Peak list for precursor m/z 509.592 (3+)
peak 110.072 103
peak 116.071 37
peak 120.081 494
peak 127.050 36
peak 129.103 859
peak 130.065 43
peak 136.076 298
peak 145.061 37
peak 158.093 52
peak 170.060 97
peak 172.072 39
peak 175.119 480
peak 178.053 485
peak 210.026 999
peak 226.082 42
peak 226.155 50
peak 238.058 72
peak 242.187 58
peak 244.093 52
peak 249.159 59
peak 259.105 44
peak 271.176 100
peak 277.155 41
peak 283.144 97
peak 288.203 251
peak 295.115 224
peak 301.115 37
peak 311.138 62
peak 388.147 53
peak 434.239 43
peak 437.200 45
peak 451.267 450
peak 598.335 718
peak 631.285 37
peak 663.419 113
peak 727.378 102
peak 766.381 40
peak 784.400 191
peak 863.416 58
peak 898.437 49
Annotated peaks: {"y1": 175.119, "y2": 288.203, "y3": 451.267, "y4": 598.335, "y5": 727.378, "y6": 784.400, "y7": 898.437, "b2": 242.187, "y1-NH3": 158.093, "y2-NH3": 271.176, "y3-NH3": 434.239, "int SG-H2O": 127.050, "int SG": 145.061, "int GN": 172.072, "int NE-H2O": 226.082, "int NE": 244.093, "int YL-CO": 249.159, "int SGN": 259.105, "int YL": 277.155, "int FY-CO": 283.144, "int GNE": 301.115, "int FY": 311.138, "int SGNE": 388.147, "imm. F": 120.081, "imm. Y": 136.076}
Best hit: IKSGNENGEFYLR, probability 98%
PTMs: none | Formula: C67H103N19O22 | Calculated mass: 1525.7525 Da | Share of listed intensity explained: 54% | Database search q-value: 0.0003 | Organism: Homo sapiens | Neutral mass: 1525.754 Da

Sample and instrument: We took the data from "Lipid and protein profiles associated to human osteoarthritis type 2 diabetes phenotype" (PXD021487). Source organism: Homo sapiens. Recorded for this sample: material: cartilage; clinical group: osteoarthritis. The proteins underwent trypsin digestion. Data were collected with HCD fragmentation on Q Exactive.